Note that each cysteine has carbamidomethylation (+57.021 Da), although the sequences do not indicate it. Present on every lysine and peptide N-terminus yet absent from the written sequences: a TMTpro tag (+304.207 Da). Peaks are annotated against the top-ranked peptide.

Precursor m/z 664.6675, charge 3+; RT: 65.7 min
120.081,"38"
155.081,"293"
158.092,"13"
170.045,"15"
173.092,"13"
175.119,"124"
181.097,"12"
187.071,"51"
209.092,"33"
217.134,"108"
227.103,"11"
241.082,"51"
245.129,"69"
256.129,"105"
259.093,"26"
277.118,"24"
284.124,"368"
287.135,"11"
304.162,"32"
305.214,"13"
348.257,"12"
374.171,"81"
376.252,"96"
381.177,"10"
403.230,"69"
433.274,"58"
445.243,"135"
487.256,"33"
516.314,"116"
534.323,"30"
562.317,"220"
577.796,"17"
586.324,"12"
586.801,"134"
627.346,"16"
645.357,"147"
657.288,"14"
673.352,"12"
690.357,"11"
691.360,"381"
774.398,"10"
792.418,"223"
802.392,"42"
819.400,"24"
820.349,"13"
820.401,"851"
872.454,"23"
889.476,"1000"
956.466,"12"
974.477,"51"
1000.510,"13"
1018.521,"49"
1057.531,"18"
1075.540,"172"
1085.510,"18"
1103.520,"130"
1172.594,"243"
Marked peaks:
| m/z | ion |
|---|---|
| 175.119 | y1 +R |
| 304.162 | y2 +E |
| 403.230 | y3 +V |
| 516.314 | y4 +I |
| 645.357 | y5 +E |
| 792.418 | y6 +F |
| 889.476 | y7 +P |
| 445.243 | y7++ |
| 1018.521 | y8 +E |
| 1075.540 | y9 +G |
| 1172.594 | y10 +P |
| 586.801 | y10++ |
| 376.252 | b1 +A |
| 433.274 | b2 +G |
| 562.317 | b3 +E |
| 691.360 | b4 +E |
| 820.401 | b5 +E |
| 974.477 | b7 +PG |
| 1103.520 | b8 +E |
| 158.092 | y1-NH3 |
| 287.135 | y2-NH3 |
| 627.346 | y5-H2O |
| 872.454 | y7-NH3 |
| 1000.510 | y8-H2O |
| 1057.531 | y9-H2O |
| 577.796 | y10-H2O++ |
| 673.352 | b4-H2O |
| 802.392 | b5-H2O |
| 956.466 | b7-H2O |
| 1085.510 | b8-H2O |
| 348.257 | a1 |
| 534.323 | a3 |
| 155.081 | PG internal |
| 187.071 | GE internal |
| 209.092 | EP-H2O internal |
| 217.134 | PF-CO internal |
| 227.103 | EP internal |
| 241.082 | EE-H2O internal |
| 245.129 | PF internal |
| 259.093 | EE internal |
| 277.118 | FE internal |
| 284.124 | EPG internal |
| 374.171 | EPF internal |
| 381.177 | PGEP internal |
| 487.256 | PFEI internal |
| 586.324 | PFEIV internal |
| 657.288 | PGEPFE internal |
| 120.081 | imm(F) |
| 305.214 | intact tag |
Best hit: AGEEEPGEPFEIVER
Reliability: almost certain
Calculated monoisotopic mass: 1990.9808 Da
Share of listed intensity explained: 97%
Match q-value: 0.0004
Species: Mus musculus
Stretches of unproven order: none

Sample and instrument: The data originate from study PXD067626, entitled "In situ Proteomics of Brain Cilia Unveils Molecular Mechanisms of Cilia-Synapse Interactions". Source organism: Mus musculus. Experimental condition: extract: streptavidin-enriched biotinylated proteins; fraction: fraction 1. Peptides were produced with trypsin as the protease. For these spectra the fragmentation method was HCD.